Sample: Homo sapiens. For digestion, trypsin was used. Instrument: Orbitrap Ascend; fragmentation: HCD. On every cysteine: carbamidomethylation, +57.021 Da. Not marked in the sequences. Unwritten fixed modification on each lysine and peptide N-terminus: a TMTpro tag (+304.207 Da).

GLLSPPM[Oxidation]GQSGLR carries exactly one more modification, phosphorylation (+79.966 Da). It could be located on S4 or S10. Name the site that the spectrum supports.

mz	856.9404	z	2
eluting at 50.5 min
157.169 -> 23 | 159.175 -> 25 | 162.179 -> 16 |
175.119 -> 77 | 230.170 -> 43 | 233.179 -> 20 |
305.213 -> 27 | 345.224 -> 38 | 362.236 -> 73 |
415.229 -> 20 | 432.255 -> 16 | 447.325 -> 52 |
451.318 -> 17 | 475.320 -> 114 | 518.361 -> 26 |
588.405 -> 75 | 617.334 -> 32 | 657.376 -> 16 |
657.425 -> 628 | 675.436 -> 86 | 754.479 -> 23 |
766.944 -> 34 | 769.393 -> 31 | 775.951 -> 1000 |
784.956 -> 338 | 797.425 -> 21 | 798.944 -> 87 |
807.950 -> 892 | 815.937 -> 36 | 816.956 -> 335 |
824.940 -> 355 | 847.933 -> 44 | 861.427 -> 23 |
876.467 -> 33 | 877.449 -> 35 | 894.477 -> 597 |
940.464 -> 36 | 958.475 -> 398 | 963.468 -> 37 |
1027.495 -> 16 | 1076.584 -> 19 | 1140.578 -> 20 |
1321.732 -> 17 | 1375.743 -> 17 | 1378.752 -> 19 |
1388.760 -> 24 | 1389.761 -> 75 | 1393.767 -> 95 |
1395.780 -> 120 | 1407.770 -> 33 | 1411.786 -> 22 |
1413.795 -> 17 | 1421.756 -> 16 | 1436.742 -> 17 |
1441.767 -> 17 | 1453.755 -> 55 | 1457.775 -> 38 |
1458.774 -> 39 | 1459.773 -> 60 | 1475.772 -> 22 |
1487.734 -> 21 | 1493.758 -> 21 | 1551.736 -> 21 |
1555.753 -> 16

The modification resides on S4; written in full, GLLS[Phospho]PPM[Oxidation]GQSGLR. Evidence: y6 at 617.334, y8 at 861.427 and y9 at 958.475. Fits S4. Does not fit S10.

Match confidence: 99%
Peak assignments: y1 (175.119) | y3 (345.224) | y4 (432.255) | y6 (617.334) | y8 (861.427) | y9 (958.475) | b1 (362.236) | b2 (475.320) | b3 (588.405) | y4-NH3 (415.229) | y8-CH4SO (797.425) | y9-CH4SO (894.477) | y9-H2O (940.464) | y10-H3PO4 (1027.495) | y11-H3PO4 (1140.578) | b4-H3PO4 (657.425) | b5-H3PO4 (754.479) | a2 (447.325) | p-H3PO4²⁺ (807.950) | p-CH4SO²⁺ (824.940) | p-H2O²⁺ (847.933) | whole tag (305.213)